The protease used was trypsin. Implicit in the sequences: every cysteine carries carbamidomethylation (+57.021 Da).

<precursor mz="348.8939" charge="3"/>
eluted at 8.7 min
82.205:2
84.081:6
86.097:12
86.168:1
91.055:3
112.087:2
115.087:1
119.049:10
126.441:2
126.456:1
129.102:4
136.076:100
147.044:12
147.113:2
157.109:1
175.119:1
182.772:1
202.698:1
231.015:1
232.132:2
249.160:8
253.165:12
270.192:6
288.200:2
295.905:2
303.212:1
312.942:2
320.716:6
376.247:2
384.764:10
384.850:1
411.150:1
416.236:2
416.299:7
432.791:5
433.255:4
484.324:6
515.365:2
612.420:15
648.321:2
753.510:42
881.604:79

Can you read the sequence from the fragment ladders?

The precursor m/z of 348.8939 at charge 3+ translates to a neutral mass of 1043.660 Da.

y ions: C-terminus first, starting mass water plus a proton (19.018):
y1 147.113: +128.095 = K
y2 303.212: +156.099 = R
y3 416.299: +113.087 = L/I
y4 515.365: +99.066 = V
y5 612.420: +97.055 = P
y7 881.604: +269.184 = a gap, perhaps L/I + R
Between the last y ion and the whole peptide (MH+): 163.06 = Y

These steps get as far as Y[269.184 Da]PVLRK, leaving the gaps open. Any L could be I.

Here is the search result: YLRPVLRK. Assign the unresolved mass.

LR accounts for the 269.184 gap (calc. 269.185).
The peptide's calculated mass is 1043.660 Da.

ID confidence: confident
Labelled peaks: 147.113 -> y1 +K; 303.212 -> y2 +R; 416.299 -> y3 +L; 515.365 -> y4 +V; 612.420 -> y5 +P; 384.764 -> y6^2 +R; 881.604 -> y7 +L; 433.255 -> b3 +YLR; 129.102 -> y1-H2O; 376.247 -> y6-NH3^2; 432.791 -> y7-NH3^2; 249.160 -> a2; 270.192 -> internal LR; 84.081 -> immonium K-NH3; 86.097 -> immonium L/I; 112.087 -> immonium R-NH3; 136.076 -> immonium Y